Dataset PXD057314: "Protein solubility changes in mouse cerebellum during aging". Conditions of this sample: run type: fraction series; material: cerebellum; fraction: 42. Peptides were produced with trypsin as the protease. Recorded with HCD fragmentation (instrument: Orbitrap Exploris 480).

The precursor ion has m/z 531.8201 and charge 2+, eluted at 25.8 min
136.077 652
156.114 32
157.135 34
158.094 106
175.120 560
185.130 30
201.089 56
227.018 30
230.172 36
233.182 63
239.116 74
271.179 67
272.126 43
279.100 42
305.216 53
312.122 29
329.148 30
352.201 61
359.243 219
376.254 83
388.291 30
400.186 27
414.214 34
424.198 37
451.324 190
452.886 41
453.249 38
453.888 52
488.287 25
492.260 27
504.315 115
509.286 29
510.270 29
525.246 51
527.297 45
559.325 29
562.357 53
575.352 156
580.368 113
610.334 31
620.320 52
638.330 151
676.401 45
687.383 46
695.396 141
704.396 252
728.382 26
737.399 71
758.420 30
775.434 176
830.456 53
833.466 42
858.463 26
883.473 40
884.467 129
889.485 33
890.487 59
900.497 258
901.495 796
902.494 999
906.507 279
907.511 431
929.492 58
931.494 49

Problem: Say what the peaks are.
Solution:
175.120 → y1 +R
359.243 → y3 +AL
488.287 → y4 +E
559.325 → y5 +A
687.383 → y6 +Q
376.254 → b1 +(tmtpro)-A
504.315 → b2 +Q
575.352 → b3 +A
704.396 → b4 +E
775.434 → b5 +A
158.094 → y1-NH3
271.179 → y2-NH3
676.401 → a4
272.126 → internal-AEA
329.148 → internal-QAE
400.186 → internal-QAEA
305.216 → cleaved tag

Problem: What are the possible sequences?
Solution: (tmtpro)-AQAEALR 98%

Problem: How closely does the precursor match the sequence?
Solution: Error in ppm: +9.6 (calculated m/z 531.8150).

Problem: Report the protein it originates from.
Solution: Chromobox protein homolog 6 (Cbx6, Q9DBY5), residues 85 to 91 (other genes whose proteins hold it: 1).

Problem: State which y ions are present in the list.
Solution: y1, y3, y4, y5 and y6.